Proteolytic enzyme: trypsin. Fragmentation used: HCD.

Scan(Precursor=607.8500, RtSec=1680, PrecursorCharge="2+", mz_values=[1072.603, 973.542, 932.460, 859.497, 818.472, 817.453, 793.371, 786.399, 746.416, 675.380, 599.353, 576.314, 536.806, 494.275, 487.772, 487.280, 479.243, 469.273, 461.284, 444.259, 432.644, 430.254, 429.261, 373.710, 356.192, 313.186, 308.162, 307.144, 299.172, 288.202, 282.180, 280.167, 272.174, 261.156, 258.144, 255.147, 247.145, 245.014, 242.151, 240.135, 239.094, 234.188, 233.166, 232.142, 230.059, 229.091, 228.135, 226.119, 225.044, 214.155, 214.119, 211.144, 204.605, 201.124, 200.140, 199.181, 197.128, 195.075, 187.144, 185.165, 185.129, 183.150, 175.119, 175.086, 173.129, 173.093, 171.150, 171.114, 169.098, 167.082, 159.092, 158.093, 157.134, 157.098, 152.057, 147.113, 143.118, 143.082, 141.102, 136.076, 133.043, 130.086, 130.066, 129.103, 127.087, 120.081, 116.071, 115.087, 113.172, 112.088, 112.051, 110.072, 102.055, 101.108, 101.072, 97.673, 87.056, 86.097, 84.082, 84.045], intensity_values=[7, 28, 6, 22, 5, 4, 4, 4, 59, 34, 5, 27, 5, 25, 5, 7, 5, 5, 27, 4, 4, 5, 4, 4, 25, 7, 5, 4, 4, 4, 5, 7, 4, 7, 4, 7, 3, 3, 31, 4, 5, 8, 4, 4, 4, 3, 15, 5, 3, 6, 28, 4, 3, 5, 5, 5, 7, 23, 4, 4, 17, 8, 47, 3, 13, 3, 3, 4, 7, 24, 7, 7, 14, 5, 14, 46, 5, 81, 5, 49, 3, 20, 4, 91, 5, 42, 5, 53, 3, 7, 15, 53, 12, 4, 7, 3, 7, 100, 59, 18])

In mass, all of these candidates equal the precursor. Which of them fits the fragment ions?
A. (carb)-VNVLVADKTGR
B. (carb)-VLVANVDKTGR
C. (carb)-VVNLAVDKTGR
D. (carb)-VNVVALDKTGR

C = (carb)-VVNLAVDKTGR. The b and y ion matches total 13 for A, 8 for B, 17 for C and 10 for D.

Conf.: probable, 90%
Ions assigned:
175.119 y1
232.142 y2
461.284 y4
576.314 y5
675.380 y6
746.416 y7
373.710 y7++
859.497 y8
430.254 y8++
973.542 y9
487.280 y9++
1072.603 y10
536.806 y10++
143.082 b1
242.151 b2
356.192 b3
469.273 b4
158.093 y1-NH3
444.259 y4-NH3
115.087 a1
214.155 a2
143.118 int AV-CO
157.134 int LA-CO
171.114 int AV
185.129 int LA
200.140 int NL-CO
214.119 int VN
228.135 int NL
299.172 int NLA
84.082 immonium K-NH3
86.097 immonium L/I
87.056 immonium N
101.108 immonium K
112.088 immonium R-NH3